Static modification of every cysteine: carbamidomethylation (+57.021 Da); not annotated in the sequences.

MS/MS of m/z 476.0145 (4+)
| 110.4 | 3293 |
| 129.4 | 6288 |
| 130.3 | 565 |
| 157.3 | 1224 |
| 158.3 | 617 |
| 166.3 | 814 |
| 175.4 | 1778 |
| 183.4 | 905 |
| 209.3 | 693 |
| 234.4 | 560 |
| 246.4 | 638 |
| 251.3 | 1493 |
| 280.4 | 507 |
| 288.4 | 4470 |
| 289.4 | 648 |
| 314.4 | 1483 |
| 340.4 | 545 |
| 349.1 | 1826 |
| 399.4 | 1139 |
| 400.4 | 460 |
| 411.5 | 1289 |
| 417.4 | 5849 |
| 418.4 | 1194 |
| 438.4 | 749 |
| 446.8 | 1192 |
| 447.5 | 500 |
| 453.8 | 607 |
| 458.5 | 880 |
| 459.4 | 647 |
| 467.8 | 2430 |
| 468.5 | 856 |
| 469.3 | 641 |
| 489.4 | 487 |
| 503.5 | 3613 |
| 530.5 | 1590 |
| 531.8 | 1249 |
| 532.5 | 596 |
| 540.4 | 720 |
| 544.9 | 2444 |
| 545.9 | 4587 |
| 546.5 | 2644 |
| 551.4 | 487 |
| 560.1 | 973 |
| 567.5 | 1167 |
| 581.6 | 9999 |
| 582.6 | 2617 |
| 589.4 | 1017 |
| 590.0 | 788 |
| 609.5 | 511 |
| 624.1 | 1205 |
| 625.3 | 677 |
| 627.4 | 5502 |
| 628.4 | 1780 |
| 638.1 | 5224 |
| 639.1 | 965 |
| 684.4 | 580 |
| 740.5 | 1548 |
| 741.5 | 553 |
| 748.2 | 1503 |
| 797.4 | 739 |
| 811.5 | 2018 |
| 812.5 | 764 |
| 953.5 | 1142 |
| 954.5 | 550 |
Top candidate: GVIHW[Dioxidation]VSAAHALPIEIR
Certainty: highly likely, 85%
Other candidates: none of these (less likely, 15%)
Modifications: dioxidation on W5 | Elemental formula: C87H137N25O23 | Monoisotopic mass: 1900.0319 Da | Mass error: -1.6 ppm | Share of listed intensity explained: 64% | Bonds covered: 11 of 16 | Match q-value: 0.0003 | Observed mass: 1900.029 Da | Stretches of unproven order: G1-V2, W5-V6, S7-A9, H10-A11
Peaks accounted for:
mz,ion
110.4,Imm-H
129.4,a2
157.3,b2
175.4,y1
209.3,y3++
288.4,y2
314.4,y5++
399.4,y3-H2O
417.4,y3
418.4,y3 M+1
468.5,b9-H2O++
530.5,y4
544.9,y14+++
545.9,b10++ or y10++
581.6,b11++
589.4,y11++
609.5,y5-H2O
627.4,y5
628.4,y5 M+1
638.1,b12++
740.5,y6
741.5,y6 M+1
748.2,y13++
811.5,y7 or b7
953.5,b9
954.5,b9 M+1

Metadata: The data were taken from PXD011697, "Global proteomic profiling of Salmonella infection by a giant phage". Recorded for this sample: organism: Salmonella enterica serovar Typhimurium; material: cells; medium: M9CA medium with glucose. The digestion used trypsin. Instrument | Orbitrap Fusion Lumos. Fragment masses are of low resolution, good to about 0.5 m/z.